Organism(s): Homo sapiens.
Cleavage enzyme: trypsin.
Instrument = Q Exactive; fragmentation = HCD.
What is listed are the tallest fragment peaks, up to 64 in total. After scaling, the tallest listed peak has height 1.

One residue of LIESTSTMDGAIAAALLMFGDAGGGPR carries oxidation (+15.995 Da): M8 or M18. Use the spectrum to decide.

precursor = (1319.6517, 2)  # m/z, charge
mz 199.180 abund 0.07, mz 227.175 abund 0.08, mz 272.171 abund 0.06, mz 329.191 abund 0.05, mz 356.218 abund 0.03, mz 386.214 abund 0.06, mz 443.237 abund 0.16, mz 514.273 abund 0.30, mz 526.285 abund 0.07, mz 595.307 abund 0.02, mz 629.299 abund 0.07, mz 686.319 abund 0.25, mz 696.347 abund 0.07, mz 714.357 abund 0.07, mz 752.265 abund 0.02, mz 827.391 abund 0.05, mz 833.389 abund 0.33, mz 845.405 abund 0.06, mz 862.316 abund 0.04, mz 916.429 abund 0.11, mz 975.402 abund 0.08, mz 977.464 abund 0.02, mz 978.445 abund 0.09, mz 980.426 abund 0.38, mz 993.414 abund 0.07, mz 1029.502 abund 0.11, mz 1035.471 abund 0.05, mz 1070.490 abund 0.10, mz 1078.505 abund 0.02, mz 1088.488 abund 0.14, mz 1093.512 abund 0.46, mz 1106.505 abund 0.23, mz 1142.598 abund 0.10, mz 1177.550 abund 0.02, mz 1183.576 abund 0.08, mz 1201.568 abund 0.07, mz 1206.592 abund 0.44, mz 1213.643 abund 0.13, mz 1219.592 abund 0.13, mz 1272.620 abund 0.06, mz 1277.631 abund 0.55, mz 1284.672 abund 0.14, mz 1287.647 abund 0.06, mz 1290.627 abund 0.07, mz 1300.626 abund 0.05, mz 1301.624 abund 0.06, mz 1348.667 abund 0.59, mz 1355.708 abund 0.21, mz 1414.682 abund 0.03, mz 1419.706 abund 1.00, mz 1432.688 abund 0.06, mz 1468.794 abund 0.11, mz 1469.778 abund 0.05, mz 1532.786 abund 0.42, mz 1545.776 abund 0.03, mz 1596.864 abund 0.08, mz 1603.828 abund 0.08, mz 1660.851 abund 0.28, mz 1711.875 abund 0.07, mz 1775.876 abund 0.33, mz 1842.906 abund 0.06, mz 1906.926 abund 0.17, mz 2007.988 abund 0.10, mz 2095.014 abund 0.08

The signal assigned to y13 at 1277.631, y14 at 1348.667 and y15 at 1419.706 is compatible with M18 and not with M8. Localized to M18: LIESTSTMDGAIAAALLM(+15.99)FGDAGGGPR.

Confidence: confident
Fragment matches:
199.180 a2
227.175 b2
272.171 y2
329.191 y3
356.218 b3
386.214 y4
443.237 y5
514.273 y6
526.285 b5-H2O
629.299 y7
686.319 y8
833.389 y9
845.405 b8-H2O
916.429 y10-CH4SO
978.445 b9
980.426 y10
1035.471 b10
1078.505 a11
1088.488 b11-H2O
1093.512 y11
1106.505 b11
1142.598 y12-CH4SO
1201.568 b12-H2O
1206.592 y12
1219.592 b12
1272.620 b13-H2O
1277.631 y13
1284.672 y14-CH4SO
1287.647 precursor-CH4SO++
1290.627 b13
1348.667 y14
1355.708 y15-CH4SO
1414.682 b15-H2O
1419.706 y15
1432.688 b15
1468.794 y16-CH4SO
1532.786 y16
1545.776 b16
1603.828 y17
1660.851 y18
1711.875 y19-CH4SO
1775.876 y19
1842.906 y20-CH4SO
1906.926 y20
2095.014 y22